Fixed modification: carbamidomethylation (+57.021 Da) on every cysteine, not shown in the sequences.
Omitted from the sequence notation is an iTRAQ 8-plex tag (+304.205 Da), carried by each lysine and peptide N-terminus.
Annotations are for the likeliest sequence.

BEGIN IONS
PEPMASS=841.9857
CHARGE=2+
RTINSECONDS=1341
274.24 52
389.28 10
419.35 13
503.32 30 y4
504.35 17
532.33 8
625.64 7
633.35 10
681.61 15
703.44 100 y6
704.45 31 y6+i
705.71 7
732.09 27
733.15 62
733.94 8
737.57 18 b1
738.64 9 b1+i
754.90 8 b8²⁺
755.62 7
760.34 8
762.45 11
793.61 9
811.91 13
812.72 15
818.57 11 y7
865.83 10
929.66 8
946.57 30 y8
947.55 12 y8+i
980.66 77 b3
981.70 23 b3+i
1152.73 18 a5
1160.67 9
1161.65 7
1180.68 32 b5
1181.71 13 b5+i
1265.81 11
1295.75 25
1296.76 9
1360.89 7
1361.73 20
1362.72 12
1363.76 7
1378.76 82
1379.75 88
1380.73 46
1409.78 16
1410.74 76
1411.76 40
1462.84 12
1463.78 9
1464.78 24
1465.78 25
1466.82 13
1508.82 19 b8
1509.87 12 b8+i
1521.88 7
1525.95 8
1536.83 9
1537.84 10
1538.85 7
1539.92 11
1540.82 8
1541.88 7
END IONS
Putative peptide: KQDAESLQR [firm, 99%]
Mods: only the fixed ones
Theoretical neutral mass: 1681.9573 Da
Precursor error: -0.2 ppm
Intensity explained: 33%
Bond coverage: 5 of 8
Order not fixed by the main ion series: A4-E5, S6-Q8

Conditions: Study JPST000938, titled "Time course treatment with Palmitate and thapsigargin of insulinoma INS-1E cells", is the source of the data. Organism: Rattus rattus. Conditions of this sample: material: INS-1E insulinoma cells; strain: INS-1E. Digestion protease: trypsin. Note that the data were acquired on LTQ Orbitrap Velos with CID fragmentation. Fragment m/z values are accurate only to about 0.5.